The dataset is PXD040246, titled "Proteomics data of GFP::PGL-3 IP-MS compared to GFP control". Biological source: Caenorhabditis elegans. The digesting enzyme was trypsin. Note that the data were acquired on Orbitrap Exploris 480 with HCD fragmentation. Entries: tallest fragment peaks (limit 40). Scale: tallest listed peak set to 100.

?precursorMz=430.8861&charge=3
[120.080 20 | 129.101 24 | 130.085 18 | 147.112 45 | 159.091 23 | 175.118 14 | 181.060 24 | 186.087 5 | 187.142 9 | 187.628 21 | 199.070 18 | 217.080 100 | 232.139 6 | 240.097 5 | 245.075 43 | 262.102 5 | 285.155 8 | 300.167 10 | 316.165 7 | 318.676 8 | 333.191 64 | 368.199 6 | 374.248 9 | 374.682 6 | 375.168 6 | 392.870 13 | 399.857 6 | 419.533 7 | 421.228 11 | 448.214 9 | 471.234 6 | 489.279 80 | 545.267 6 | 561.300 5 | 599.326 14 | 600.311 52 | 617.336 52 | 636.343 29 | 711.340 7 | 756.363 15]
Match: NPENTVFDAKR (strong, 90%)
Modified residues: none; Molecular formula: C55H87N17O19; Calculated monoisotopic mass: 1289.6364 Da; Mass error: +0.0 ppm; Bond coverage: 5 of 10; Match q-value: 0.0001
Fragment ions:
[120.080 20 = F immonium | 129.101 24 = ? | 130.085 18 = ? | 147.112 45 = ? | 159.091 23 = ? | 175.118 14 = y1 | 181.060 24 = ? | 186.087 5 = ? | 187.142 9 = ? | 187.628 21 = y3++ | 199.070 18 = ? | 217.080 100 = ? | 232.139 6 = ? | 240.097 5 = ? | 245.075 43 = ? | 262.102 5 = ? | 285.155 8 = ? | 300.167 10 = ? | 316.165 7 = ? | 318.676 8 = y5++ | 333.191 64 = ? | 368.199 6 = ? | 374.248 9 = y3 | 374.682 6 = ? | 375.168 6 = ? | 392.870 13 = y10+++ | 399.857 6 = ? | 419.533 7 = ? | 421.228 11 = ? | 448.214 9 = ? | 471.234 6 = ? | 489.279 80 = y4 | 545.267 6 = ? | 561.300 5 = ? | 599.326 14 = ? | 600.311 52 = ? | 617.336 52 = ? | 636.343 29 = y5 | 711.340 7 = ? | 756.363 15 = ?]